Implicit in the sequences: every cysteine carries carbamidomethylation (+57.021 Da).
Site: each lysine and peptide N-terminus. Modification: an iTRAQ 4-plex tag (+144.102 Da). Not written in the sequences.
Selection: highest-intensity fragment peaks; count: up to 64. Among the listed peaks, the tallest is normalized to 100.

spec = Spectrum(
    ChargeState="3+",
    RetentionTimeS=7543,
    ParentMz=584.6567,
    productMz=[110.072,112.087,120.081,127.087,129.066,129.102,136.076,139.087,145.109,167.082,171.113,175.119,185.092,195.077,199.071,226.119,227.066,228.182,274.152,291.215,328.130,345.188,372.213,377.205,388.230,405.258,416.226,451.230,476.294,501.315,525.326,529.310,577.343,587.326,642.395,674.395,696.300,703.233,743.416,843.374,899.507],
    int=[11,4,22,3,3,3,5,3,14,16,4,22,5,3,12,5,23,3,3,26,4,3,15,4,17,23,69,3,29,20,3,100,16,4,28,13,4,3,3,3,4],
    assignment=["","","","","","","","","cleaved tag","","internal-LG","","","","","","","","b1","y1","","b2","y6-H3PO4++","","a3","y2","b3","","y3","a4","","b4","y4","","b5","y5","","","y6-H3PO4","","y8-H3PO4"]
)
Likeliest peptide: EAALILGVS[Phospho]PTANK
Probability: 0.99
Formula: C69[13C]6H131N18[15N]2O25P
Theoretical neutral mass: 1750.9474 Da
Share of listed intensity explained: 69%
Backbone bonds with an ion: 10 of 13
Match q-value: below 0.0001
Taxon: Mus musculus
Measured neutral mass: 1750.948 Da
Order not fixed by the main ion series: L6-S9

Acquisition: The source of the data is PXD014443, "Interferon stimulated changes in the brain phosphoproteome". This one is from Mus musculus. Recorded for this sample: material: primary astrocytes; extract: singly phosphorylated peptides; fraction: 2. Proteolytic enzyme: trypsin. Measured on Q Exactive.